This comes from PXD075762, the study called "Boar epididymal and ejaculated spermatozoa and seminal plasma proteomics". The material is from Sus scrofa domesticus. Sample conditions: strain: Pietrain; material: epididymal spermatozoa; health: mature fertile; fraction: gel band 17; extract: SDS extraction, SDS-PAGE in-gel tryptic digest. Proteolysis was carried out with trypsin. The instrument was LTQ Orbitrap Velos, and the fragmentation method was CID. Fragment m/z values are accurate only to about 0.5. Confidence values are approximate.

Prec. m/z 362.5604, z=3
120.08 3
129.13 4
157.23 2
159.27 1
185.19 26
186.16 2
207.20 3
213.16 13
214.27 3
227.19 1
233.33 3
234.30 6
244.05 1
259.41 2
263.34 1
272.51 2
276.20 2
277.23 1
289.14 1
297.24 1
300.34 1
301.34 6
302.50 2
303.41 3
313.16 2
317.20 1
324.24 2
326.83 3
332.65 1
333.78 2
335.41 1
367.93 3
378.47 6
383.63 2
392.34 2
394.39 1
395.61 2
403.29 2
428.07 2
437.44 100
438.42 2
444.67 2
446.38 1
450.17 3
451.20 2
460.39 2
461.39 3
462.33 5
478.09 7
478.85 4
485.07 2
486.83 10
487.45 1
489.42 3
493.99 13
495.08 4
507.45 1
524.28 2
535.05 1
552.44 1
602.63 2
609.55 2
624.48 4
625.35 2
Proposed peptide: LVSALLGEKR (prob. 90%)
PTMs: none | Formula: C48H88N14O14 | Precursor error: -1.0 ppm | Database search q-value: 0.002 | Protein's organism: Sus scrofa | Observed mass: 1084.659 Da | Order not shown by the fragments: S3-L6, G7-E8, K9-R10
Assignments: 157.23 -> y1-H2O; 185.19 -> a2; 213.16 -> b2; 303.41 -> y2; 437.44 -> y8++; 486.83 -> y9++; 489.42 -> y4